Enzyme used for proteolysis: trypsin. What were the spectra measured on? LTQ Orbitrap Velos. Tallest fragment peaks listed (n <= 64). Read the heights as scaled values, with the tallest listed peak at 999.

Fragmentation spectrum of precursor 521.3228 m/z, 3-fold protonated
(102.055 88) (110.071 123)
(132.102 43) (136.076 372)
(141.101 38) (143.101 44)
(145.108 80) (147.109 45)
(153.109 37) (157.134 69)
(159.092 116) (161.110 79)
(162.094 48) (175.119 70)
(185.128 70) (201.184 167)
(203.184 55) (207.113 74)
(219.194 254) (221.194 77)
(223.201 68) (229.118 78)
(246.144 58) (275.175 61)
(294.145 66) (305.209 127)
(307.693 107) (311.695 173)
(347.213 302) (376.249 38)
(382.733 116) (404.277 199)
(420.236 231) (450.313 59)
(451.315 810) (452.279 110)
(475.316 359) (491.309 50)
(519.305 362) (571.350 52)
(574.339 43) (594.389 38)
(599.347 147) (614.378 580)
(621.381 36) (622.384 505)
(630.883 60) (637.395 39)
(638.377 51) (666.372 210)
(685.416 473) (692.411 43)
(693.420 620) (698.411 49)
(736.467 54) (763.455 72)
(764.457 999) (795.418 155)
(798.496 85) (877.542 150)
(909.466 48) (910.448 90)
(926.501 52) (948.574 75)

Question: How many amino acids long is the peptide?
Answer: The peptide has 9 residues.

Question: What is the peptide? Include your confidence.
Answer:
1) [+304.2054]-VAFAALAYK[+304.2054] - near certain, 99%

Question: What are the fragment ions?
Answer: Y immonium at 136.076; internal AL-CO at 157.134; internal AL at 185.128; intact tag at 305.209; y2++ at 307.693; b1 at 404.277; y1 at 451.315; b2 at 475.316; a3 at 594.389; y2 at 614.378; b3 at 622.384; y3 at 685.416; b4 at 693.420; a5 at 736.467; b5 at 764.457; y4 at 798.496; b6 at 877.542; b7 at 948.574

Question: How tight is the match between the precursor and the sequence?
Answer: Using the theoretical m/z of 521.3236, one obtains an error of -1.5 ppm.

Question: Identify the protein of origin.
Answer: ABC transporter domain-containing protein (PHATR_10367, B5Y4C4), residues 450 to 458.

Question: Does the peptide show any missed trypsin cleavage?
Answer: No site was missed.

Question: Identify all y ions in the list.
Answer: y1, y2, y3 and y4.